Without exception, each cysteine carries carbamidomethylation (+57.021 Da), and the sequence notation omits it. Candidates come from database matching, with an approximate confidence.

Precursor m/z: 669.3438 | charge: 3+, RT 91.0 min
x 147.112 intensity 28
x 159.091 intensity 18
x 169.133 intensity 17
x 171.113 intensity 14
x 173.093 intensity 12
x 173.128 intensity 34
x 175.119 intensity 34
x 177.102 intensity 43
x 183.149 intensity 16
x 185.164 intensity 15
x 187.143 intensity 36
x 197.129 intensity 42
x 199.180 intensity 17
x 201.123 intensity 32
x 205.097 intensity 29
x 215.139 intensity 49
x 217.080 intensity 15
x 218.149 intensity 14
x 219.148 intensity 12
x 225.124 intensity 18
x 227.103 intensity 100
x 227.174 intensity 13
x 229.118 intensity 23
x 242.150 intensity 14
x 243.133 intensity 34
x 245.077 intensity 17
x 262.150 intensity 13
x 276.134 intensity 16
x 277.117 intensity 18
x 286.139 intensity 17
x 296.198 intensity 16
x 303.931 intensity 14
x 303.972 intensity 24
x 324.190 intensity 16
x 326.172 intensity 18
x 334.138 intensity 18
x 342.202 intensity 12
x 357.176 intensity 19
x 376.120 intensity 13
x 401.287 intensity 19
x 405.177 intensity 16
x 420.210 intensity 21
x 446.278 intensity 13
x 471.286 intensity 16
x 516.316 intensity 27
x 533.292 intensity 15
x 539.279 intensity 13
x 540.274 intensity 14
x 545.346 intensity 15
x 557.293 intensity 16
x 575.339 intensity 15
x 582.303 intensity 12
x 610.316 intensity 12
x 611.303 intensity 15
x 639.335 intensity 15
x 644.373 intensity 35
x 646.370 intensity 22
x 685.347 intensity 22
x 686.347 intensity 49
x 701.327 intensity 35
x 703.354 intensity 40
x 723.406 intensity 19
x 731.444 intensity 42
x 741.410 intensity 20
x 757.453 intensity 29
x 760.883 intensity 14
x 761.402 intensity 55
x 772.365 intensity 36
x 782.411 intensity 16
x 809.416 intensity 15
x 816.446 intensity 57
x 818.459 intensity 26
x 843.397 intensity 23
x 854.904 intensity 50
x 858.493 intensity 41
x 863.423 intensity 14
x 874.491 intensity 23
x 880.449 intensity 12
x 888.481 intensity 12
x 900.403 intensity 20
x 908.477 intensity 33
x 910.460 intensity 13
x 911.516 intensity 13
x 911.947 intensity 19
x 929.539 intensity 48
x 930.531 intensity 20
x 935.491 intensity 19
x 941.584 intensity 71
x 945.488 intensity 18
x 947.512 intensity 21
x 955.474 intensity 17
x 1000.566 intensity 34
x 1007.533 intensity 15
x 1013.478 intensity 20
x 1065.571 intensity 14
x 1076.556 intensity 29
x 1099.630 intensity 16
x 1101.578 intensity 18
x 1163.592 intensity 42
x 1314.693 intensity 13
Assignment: AILGMDELSEEDKLTVSR (0.90)
Modifications: none
Monoisotopic mass: 2005.0038 Da
Matched intensity: 12%
Bond coverage: 9 of 17
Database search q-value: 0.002
Protein: ATP synthase F(1) complex catalytic subunit beta, mitochondrial (Atp5f1b, P56480)
Location: 439-456
Fragment ions: 175.119 is y1+ | 262.150 is y2+ | 582.303 is y10++ | 703.354 is y12++ | 760.883 is y13++ | 818.459 is y7+ | 854.904 is y15++ | 947.512 is y8+ | 1076.556 is y9+ | 1163.592 is y10+

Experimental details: Sample: Mus musculus. The peptides come from proteins digested with trypsin. Fragmentation was carried out by HCD, with Q Exactive HF as the instrument.